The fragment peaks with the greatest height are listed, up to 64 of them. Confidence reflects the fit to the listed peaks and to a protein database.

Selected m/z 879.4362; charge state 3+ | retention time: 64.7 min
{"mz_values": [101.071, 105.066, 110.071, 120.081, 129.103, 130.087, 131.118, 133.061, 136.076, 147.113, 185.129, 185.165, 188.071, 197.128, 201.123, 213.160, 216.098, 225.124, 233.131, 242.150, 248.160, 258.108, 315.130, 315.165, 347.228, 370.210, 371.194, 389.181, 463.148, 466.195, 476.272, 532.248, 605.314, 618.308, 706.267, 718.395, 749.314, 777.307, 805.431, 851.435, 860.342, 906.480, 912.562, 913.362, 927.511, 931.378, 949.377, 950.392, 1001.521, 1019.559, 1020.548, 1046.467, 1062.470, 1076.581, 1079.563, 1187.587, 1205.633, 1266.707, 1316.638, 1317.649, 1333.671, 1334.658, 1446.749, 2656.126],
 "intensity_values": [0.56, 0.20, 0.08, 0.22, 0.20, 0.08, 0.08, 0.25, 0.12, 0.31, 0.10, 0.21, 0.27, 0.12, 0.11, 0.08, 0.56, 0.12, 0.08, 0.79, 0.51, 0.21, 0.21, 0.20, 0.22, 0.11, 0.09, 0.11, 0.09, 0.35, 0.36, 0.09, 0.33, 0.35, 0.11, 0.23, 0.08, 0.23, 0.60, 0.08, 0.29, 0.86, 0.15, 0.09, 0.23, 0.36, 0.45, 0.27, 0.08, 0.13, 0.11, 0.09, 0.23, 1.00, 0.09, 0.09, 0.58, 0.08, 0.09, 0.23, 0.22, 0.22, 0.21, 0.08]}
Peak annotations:
147.11,y1
248.16,y2
347.23,y3
476.27,y4
605.31,y5
718.40,y6
805.43,y7
906.48,y8
1019.56,y9
1076.58,y10
1205.63,y11
1333.67,y12
1446.75,y13
216.10,b2
315.17,b3
706.27,b6
777.31,b7
949.38,b9
1062.47,b10
129.10,y1-H2O
130.09,y1-NH3
1316.64,y12-NH3
860.34,b8-H2O
931.38,b9-H2O
749.31,a7
185.13,int(AL)
201.12,int(SI)
242.15,int(LQ)
258.11,int(QE)
315.13,int(QEG)
370.21,int(QLQ)
371.19,int(LQE)
463.15,int(M[+15.9949]DEA)
101.07,imm Q
What it could be: {"SQVM[+15.9949]DEATALQLQEGLTSIEEVTK": 0.99}
Molecular formula: C110H186N28O44S; Monoisotopic mass: 2635.2898 Da; Intensity explained: 70%; Bonds covered: 19 of 23; Organism: Mus musculus; Residues whose order the peaks leave open: S1-Q2, M4-E6, T8-A9

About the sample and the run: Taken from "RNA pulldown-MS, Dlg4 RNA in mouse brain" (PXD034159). The sample material stems from Mus musculus. Protein digestion was performed with trypsin. MS used: Q Exactive HF.